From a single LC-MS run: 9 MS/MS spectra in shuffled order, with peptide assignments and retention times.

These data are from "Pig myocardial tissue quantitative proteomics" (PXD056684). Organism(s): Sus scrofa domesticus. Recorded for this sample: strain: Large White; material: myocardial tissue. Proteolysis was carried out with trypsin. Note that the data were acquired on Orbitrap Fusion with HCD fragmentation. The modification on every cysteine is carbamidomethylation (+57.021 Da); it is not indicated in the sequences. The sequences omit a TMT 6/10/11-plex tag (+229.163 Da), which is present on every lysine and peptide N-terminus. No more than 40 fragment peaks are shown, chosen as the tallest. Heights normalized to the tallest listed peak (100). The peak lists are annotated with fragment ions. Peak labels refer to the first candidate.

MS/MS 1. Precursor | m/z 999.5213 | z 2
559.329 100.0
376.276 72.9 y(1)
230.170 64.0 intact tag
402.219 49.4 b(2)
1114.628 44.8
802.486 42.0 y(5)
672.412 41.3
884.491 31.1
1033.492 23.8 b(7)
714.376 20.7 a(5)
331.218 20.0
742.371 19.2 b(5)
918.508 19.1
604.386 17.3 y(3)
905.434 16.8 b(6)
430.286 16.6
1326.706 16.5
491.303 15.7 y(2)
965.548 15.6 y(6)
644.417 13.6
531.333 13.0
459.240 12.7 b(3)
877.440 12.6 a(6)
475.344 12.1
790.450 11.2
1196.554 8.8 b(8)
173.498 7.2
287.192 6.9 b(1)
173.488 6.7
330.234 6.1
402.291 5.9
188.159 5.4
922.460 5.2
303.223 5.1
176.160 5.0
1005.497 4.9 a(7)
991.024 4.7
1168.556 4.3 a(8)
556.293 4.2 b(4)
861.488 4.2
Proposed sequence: GDGPWYQYPTIDK [0.99]
Probable second peptide in the scan: TVEIPDPVGAGEEVK/2 at m/z 999.56, with b(2) 430.286, y(2) 475.344, b(3) 559.329, b(4) 672.412, y(5) 790.450, y(6) 861.488, b(6) 884.491, y(7) 918.508, y(9) 1114.628, y(11) 1326.706
Elution time: 139.0 minutes

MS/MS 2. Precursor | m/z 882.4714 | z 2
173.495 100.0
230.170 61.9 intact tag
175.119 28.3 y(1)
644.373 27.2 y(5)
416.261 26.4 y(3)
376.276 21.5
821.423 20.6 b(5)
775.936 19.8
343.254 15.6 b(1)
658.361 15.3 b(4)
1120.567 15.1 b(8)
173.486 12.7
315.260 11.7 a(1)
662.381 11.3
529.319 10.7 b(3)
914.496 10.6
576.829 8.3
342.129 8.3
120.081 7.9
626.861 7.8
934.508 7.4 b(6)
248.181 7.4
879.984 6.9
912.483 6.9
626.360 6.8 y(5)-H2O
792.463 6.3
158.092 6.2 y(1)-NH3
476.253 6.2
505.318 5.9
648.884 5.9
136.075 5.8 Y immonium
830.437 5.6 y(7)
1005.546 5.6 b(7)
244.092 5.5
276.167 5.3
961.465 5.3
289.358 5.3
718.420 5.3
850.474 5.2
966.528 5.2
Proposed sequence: IGEEYIADLDQLR [0.99]
Elution time: 185.1 minutes

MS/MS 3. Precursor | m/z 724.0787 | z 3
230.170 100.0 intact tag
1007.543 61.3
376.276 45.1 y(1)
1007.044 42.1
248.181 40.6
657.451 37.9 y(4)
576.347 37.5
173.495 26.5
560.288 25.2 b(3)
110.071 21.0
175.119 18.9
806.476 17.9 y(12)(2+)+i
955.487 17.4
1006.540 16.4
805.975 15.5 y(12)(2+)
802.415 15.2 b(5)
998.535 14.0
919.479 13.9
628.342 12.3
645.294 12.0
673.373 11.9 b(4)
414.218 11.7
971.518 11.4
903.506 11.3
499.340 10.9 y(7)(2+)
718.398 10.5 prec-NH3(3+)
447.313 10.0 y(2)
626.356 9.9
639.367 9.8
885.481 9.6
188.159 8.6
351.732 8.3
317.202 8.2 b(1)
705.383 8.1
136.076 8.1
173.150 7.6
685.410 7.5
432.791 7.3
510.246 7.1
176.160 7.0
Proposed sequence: SQDIENQEALRPLAK [0.99]
Elution time: 74.3 minutes

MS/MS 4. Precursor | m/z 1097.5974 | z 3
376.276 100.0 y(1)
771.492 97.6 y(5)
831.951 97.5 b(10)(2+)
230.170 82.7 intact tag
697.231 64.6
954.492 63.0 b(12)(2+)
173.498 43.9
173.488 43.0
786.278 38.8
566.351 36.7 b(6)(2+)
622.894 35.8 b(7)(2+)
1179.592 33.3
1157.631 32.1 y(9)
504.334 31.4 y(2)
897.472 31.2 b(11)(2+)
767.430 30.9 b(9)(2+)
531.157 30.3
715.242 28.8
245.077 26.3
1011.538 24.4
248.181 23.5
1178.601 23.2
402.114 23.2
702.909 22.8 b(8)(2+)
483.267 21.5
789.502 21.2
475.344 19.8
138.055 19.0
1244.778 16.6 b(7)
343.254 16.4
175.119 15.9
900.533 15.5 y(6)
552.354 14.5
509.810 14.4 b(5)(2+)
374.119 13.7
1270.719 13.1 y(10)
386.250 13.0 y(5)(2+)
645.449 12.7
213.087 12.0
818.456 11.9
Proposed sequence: KALCSLICEEMNILGAEEPGIQK [0.99]
Elution time: 248.6 minutes

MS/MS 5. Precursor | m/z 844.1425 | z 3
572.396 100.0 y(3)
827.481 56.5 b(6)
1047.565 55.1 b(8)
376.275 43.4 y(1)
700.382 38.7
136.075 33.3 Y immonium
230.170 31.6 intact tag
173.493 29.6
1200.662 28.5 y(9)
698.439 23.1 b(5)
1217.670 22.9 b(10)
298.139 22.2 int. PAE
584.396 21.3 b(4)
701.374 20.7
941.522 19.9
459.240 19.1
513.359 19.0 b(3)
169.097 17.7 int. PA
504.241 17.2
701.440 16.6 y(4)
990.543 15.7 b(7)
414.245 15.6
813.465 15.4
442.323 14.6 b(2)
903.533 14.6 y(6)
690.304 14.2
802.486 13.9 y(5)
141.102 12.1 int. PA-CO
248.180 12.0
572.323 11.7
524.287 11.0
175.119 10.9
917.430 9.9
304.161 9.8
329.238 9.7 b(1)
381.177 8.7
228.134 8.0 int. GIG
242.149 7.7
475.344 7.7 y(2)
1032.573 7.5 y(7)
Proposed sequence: VLAANEYGIGLPAETTEPVK [0.99]
Probable second peptide in the scan: NDLQLQVQAEQDNLADAEER/3 at m/z 843.42, with y(1) 175.119, y(2) 304.161, b(2) 459.240, y(4) 504.241, b(3) 572.323, y(6) 690.304, b(4) 700.382, b(5) 813.465, y(8) 917.430, b(6) 941.522
Elution time: 180.2 minutes

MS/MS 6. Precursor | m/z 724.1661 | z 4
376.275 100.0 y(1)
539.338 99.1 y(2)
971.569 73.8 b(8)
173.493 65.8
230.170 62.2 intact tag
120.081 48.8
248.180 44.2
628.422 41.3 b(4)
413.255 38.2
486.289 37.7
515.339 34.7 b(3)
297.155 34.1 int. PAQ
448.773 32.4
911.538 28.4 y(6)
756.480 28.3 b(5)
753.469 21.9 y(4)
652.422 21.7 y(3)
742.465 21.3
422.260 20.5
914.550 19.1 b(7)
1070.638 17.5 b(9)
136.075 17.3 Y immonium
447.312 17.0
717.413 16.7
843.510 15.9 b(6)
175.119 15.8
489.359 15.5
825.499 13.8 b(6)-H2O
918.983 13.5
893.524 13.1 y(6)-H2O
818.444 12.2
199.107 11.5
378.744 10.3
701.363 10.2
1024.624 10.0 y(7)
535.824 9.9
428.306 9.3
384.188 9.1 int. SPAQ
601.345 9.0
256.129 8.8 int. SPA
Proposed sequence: ITALQSAGVVVSMSPAQLGTTIYK [0.99]
Elution time: 251.4 minutes

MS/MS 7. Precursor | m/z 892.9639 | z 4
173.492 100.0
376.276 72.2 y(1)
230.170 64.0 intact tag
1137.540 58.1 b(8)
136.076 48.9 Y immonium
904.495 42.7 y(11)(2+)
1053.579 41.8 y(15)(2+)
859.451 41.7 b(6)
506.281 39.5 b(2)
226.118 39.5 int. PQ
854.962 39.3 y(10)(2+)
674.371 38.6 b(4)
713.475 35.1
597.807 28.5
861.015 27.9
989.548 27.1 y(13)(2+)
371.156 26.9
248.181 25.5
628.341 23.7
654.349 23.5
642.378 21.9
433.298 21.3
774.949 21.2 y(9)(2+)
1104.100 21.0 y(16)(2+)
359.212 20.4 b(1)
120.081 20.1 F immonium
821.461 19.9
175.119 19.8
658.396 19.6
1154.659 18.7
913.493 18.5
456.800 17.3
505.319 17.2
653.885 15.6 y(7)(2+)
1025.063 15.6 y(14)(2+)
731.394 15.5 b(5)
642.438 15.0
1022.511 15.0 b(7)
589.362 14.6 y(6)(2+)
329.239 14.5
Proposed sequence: EFPAGQYDPQTGAGLVCIEELSKEDK [0.99]
Elution time: 189.5 minutes

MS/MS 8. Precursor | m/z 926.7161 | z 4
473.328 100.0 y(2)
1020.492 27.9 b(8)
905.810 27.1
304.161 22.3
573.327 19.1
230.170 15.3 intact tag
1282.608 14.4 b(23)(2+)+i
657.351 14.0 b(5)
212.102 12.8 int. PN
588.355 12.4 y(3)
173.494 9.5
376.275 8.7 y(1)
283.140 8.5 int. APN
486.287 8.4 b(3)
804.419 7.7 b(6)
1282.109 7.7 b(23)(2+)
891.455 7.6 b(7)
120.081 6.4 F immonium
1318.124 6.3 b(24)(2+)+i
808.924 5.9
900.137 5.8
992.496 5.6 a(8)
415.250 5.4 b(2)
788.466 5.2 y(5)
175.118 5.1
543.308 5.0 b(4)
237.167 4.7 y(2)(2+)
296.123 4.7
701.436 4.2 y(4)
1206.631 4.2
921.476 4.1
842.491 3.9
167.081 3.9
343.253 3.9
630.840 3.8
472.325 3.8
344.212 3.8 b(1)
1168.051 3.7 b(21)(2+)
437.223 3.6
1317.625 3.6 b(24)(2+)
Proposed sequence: NAAGNFSEPSESTGAITARDEIDAPNASLDPK [0.99]
Elution time: 117.4 minutes

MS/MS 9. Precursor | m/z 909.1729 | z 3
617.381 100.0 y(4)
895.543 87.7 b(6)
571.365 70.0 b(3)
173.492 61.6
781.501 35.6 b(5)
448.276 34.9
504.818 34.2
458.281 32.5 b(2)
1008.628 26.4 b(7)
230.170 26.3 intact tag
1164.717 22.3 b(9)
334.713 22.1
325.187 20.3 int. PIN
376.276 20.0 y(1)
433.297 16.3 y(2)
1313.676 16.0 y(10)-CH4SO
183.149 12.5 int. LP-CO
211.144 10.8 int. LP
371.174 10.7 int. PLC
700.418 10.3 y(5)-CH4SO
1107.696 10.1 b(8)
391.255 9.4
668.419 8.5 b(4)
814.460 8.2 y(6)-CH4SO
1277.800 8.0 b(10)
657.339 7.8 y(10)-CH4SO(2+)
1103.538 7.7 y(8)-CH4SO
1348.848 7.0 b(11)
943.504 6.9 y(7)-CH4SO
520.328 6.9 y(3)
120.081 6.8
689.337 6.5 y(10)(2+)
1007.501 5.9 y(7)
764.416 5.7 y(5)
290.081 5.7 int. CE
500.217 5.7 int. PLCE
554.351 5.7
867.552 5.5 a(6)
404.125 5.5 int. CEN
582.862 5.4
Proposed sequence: LDLPINLVGLAPLCENM(ox)PSGK [0.99]
Elution time: 281.4 minutes